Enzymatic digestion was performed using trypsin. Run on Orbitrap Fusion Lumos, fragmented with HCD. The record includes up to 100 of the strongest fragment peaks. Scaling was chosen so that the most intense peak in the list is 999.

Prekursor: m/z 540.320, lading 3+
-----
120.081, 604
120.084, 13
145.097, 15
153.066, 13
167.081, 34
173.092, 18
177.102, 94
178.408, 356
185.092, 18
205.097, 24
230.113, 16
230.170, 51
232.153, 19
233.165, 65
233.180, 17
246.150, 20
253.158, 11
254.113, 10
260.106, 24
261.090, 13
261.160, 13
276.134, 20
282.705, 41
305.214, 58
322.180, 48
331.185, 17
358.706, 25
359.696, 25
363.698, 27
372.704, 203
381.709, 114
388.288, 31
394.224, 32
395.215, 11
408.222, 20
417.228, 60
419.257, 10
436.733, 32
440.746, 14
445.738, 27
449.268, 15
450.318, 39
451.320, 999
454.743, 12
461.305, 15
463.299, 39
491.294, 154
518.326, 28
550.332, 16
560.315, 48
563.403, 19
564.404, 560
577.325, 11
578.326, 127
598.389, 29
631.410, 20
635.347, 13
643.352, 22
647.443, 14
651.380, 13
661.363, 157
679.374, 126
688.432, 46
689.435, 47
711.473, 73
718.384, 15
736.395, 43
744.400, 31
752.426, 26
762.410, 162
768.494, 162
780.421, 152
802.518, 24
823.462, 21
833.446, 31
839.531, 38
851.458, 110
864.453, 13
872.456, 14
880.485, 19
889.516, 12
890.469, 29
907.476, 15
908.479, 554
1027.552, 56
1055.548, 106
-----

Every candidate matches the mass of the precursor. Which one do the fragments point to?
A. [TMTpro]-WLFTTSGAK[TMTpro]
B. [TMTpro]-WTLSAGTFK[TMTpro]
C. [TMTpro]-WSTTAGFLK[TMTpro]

C, sequence [TMTpro]-WSTTAGFLK[TMTpro].

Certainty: very high, 99%
Fragment annotation: 120.081 [immonium F], 145.097 [internal TA-CO], 173.092 [internal TA], 177.102 [internal GF-CO], 205.097 [internal GF], 230.113 [internal TAG], 233.165 [internal FL-CO], 261.160 [internal FL], 276.134 [internal AGF], 282.705 [y2^2], 305.214 [cleaved tag], 451.320 [y1], 463.299 [a1], 491.294 [b1], 550.332 [a2], 560.315 [b2-H2O], 564.404 [y2], 578.326 [b2], 651.380 [a3], 661.363 [b3-H2O], 679.374 [b3], 711.473 [y3], 752.426 [a4], 762.410 [b4-H2O], 768.494 [y4], 780.421 [b4], 823.462 [a5], 833.446 [b5-H2O], 839.531 [y5], 851.458 [b5], 880.485 [a6], 890.469 [b6-H2O], 908.479 [b6], 1027.552 [a7], 1055.548 [b7]